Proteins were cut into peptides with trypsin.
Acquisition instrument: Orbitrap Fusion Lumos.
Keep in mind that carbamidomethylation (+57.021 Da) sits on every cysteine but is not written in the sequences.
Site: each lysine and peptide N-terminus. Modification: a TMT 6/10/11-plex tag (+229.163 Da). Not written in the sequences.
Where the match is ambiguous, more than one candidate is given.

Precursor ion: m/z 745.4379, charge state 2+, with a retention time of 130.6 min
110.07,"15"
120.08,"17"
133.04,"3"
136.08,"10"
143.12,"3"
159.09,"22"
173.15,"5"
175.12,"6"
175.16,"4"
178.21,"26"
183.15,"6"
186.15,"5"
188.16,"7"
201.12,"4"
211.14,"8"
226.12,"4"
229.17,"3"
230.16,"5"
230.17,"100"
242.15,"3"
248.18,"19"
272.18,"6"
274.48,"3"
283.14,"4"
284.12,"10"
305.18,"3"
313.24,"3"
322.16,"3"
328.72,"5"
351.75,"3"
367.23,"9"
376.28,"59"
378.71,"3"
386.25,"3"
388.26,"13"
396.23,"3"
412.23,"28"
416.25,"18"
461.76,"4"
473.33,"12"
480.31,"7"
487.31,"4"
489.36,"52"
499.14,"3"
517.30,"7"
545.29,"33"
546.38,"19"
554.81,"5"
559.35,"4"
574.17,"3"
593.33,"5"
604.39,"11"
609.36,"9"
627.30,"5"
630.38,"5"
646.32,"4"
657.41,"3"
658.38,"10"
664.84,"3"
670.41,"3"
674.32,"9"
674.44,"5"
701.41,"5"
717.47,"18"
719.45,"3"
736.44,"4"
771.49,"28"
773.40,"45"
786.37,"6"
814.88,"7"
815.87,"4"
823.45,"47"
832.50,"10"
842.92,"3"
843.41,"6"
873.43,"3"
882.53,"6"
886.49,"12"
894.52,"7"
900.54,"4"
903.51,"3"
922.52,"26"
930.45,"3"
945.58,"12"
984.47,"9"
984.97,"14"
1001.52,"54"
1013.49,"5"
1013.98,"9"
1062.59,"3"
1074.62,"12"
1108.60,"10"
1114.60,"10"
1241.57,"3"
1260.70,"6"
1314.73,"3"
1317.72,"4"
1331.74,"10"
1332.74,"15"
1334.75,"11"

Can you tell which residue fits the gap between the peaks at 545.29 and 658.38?
The peaks are 113.09 apart, matching leucine or isoleucine (L/I) with residue mass 113.08.

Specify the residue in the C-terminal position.
That is lysine (K).

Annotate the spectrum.
159.09  imm. W
230.17  cleaved tag
376.28  y1+
388.26  a1+
416.25  b1+
489.36  y2+
517.30  a2+
545.29  b2+
604.39  y3+
630.38  a3+
658.38  b3+
717.47  y4+
736.44  parent-H2O++
773.40  b4+
832.50  y5+
886.49  b5+
945.58  y6+
1001.52  b6+
1074.62  y7+
1114.60  b7+

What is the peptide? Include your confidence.
WELDLDIK
Estimated confidence: very high

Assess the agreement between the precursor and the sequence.
m/z calculated: 745.4370. Resulting error: +1.3 ppm.